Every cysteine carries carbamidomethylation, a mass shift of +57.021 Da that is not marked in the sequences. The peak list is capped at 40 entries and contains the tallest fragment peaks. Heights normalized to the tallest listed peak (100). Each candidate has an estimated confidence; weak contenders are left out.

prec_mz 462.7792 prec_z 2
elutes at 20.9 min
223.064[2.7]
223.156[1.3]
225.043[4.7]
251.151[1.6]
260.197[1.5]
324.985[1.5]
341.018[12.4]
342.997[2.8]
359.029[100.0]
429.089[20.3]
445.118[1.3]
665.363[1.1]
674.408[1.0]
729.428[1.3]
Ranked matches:
1) HLVK[+72.0211]DLK 40%
2) something unlisted 60%
Assigned peaks: 223.156 a2, 251.151 b2, 260.197 y2, 665.363 b5, 674.408 y5

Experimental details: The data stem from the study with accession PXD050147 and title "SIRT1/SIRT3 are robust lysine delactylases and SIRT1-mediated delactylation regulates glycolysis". Biological source: Homo sapiens. The study asks whether the sirtuins SIRT1 and SIRT3 remove lysine lactylation (Kla) and which proteins they target. Proteins from wild-type, SIRT1 knockout and SIRT3 knockout HepG2 cells were digested, and lactylated or acetylated peptides were enriched with pan-specific antibodies and quantified. Experimental condition: strain: HepG2; material: cells; health: hepatoblastoma; genotype: SIRT1 knockout; extract: lysine lactylation peptide enrichment (pan anti-Kla). Cleaved with trypsin. MS2 spectra: HCD, acquired on Q Exactive HF.